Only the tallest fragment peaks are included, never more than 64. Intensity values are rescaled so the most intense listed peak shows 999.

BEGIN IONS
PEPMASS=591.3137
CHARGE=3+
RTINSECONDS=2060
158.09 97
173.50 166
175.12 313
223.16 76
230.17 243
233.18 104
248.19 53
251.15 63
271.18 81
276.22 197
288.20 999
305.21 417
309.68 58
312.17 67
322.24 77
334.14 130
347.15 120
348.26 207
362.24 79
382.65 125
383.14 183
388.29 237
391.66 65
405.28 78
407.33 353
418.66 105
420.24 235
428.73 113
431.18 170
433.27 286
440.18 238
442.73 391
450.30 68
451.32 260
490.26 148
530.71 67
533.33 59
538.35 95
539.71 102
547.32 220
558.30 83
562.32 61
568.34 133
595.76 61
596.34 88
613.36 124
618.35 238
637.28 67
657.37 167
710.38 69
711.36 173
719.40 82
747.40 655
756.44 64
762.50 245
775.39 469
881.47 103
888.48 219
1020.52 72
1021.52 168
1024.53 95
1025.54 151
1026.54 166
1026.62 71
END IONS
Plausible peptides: {"[+304.2071]-QNAEHIGLDSDLR": "99%"}
Mods: a TMTpro tag on the N-terminus
Mass error: +0.4 ppm
Intensity explained: 47%
Cleavages seen: 9 of 12
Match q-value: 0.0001
Observed mass: 1770.919 Da
Peak annotations: {"175.12": "y1", "288.20": "y2", "490.26": "y4", "775.39": "y7", "888.48": "y8", "1025.54": "y9", "433.27": "b1", "547.32": "b2", "618.35": "b3", "747.40": "b4", "442.73": "b5++", "158.09": "y1-NH3", "271.18": "y2-NH3", "405.28": "a1", "719.40": "a4", "431.18": "internal LDSD", "305.21": "cleaved tag", "1026.54": "y9 M+1"}

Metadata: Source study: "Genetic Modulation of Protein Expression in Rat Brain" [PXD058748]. This one is from Rattus norvegicus. Enzyme used for proteolysis: trypsin. Data were collected with HCD fragmentation on Orbitrap Fusion.